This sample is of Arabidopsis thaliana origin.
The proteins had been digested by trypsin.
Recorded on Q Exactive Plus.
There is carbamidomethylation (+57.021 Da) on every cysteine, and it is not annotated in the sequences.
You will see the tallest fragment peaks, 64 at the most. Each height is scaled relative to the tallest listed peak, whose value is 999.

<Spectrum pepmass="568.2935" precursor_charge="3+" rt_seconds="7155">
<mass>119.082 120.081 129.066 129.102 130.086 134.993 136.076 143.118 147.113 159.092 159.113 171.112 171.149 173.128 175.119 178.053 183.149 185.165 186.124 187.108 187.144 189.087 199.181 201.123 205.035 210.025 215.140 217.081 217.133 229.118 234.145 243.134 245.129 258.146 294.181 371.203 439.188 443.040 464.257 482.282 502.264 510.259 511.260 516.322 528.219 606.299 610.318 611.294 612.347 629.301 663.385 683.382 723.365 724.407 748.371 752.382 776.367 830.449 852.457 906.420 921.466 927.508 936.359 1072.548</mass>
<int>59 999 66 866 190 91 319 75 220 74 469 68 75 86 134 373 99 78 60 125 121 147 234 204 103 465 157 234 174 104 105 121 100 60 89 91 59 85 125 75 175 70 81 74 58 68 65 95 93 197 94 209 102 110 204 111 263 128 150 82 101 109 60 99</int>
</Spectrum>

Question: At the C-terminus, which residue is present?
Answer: Residue: lysine (K).

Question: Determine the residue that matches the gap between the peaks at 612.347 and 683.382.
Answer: Measured gap 71.035 versus residue mass 71.037: a match to alanine (A).

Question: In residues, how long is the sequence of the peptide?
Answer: A total of 17 residues.

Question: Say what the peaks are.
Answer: b2-NH3^2 (120.081); y1-H2O (129.102); y1-NH3 (130.086); y1 (147.113); y2 (234.145); y3 (371.203); y9^2 (464.257); b7-H2O (611.294); y6 (612.347); b7 (629.301); y7 (683.382); a8 (748.371); b8 (776.367); y8 (830.449); y9 (927.508)

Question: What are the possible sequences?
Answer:
1. RVGDGGSFPFAGALHSK, probability 99%